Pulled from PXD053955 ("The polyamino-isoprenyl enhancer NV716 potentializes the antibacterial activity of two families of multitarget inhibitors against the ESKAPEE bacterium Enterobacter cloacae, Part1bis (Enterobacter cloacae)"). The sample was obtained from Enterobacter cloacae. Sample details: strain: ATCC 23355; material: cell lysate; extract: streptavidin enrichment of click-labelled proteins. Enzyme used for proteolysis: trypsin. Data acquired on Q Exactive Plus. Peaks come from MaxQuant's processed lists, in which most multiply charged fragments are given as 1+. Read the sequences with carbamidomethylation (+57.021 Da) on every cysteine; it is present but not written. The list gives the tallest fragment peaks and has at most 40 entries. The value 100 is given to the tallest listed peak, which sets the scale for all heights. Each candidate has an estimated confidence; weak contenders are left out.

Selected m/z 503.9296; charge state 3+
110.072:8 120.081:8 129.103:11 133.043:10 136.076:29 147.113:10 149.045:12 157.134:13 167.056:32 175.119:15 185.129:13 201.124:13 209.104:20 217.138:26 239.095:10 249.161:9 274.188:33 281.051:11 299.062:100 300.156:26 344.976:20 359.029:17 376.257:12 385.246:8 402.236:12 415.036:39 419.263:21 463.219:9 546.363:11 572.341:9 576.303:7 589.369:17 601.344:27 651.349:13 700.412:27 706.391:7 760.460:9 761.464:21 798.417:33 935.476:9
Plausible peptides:
1. IADIYANCGITK(+43.01)K [probable, 90%]
PTMs: carbamylation on K12 | Precursor error: +0.8 ppm | Cleavages seen: 6 of 12 | Source protein: Phosphopentomutase (deoB, A0AAW6S8W1) | Protein positions: 260-272 | Taxon: Enterobacter cloacae | Stretches of unproven order: I1-A2, I4-Y5, A6-C8, G9-I10, T11-K12
Peaks accounted for:
| m/z | ion |
|---|---|
| 129.103 | y1-H2O |
| 133.043 | imm(C(cam)) |
| 136.076 | imm(Y) |
| 147.113 | y1 |
| 157.134 | a2 |
| 185.129 | b2 |
| 300.156 | b3 |
| 402.236 | y3-NH3 |
| 419.263 | y3 |
| 463.219 | internal ADIY |
| 572.341 | y5-NH3 |
| 576.303 | b5 |
| 589.369 | y5 |